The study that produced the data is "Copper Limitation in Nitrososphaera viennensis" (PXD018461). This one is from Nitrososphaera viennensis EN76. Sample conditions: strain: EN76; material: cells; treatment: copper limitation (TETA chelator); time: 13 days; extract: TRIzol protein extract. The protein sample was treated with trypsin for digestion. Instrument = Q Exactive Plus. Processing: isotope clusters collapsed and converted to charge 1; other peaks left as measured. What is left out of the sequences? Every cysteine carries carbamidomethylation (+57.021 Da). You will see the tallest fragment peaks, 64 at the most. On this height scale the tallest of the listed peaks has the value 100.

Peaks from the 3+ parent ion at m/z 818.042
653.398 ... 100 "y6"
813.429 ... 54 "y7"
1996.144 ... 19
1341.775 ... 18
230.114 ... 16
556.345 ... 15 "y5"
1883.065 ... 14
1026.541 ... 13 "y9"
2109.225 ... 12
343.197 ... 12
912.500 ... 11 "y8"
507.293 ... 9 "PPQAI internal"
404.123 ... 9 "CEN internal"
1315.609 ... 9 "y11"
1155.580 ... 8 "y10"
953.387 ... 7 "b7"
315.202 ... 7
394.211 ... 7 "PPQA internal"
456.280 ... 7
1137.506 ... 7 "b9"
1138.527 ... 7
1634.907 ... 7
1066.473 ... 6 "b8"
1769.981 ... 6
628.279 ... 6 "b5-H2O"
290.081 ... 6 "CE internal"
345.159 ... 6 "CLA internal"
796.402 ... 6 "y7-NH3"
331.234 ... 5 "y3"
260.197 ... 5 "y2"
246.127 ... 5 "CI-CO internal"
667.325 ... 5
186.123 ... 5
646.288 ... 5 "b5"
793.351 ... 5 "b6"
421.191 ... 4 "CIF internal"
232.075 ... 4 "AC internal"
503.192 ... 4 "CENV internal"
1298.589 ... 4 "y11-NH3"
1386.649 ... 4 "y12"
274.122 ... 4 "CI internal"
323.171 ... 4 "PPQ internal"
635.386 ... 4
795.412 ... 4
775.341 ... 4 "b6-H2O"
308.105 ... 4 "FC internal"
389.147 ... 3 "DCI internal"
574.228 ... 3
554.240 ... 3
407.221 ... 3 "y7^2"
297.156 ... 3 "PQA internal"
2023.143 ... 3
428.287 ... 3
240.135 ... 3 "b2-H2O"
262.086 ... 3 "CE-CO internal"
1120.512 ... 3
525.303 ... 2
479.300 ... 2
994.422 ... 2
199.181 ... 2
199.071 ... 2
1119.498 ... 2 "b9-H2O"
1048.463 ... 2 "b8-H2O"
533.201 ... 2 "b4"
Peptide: EKDCIFCLACENVCPPQAIK (near certain)
Modifications: only the fixed ones; Molecular formula: C103H166N28O33S4; Intensity explained: 68%; Bond coverage: 14 of 19; Residues the ladder does not order: E1-C4, P16-Q17, I19-K20